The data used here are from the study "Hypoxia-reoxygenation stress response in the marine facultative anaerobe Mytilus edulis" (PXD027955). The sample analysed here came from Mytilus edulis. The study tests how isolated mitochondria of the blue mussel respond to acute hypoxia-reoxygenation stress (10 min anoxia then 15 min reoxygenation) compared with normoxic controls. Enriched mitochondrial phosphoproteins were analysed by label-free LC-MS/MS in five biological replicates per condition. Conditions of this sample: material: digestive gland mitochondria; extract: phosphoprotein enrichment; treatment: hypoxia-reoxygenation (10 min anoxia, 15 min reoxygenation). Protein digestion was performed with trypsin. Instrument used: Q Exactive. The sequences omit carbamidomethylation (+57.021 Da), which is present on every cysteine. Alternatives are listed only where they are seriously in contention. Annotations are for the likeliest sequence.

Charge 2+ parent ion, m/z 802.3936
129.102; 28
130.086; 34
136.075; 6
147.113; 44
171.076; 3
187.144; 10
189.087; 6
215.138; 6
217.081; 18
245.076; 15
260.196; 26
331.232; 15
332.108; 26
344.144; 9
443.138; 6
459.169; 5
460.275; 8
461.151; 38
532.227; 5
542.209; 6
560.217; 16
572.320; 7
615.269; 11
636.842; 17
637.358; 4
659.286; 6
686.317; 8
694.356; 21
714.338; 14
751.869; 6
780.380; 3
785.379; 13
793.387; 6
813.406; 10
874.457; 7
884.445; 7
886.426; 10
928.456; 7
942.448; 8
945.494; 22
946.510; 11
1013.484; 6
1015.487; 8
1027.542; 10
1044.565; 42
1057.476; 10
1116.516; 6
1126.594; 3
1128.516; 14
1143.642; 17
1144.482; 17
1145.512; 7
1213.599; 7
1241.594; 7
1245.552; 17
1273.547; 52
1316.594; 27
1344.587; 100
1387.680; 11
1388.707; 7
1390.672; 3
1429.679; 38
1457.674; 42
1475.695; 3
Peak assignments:
129.102 → y1-H2O
130.086 → y1-NH3
147.113 → y1
189.087 → a2
217.081 → b2
245.076 → int DE
260.196 → y2
331.232 → y3
332.108 → b3
344.144 → int DEV
443.138 → b4-H2O
459.169 → int DDEV
460.275 → y4
461.151 → b4
532.227 → a5
542.209 → b5-H2O
560.217 → b5
572.320 → y10²⁺
636.842 → y11²⁺
659.286 → b6
694.356 → y12²⁺
751.869 → y13²⁺
793.387 → p-H2O²⁺
874.457 → y7
886.426 → b8
945.494 → y8
1027.542 → y9-NH3
1044.565 → y9
1143.642 → y10
1245.552 → a11
1273.547 → b11
1316.594 → a12
1344.587 → b12
1429.679 → a13
1457.674 → b13
Sequence: TDDEVVAREEEAIK
Conf.: near certain, 99%
Chemical formula: C66H110N18O28; Theoretical neutral mass: 1602.7737 Da; Mass error: -0.7 ppm; Share of listed intensity explained: 77%; Bond coverage: 12 of 13; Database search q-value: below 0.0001; Neutral mass: 1602.773 Da; Residues the ladder does not order: none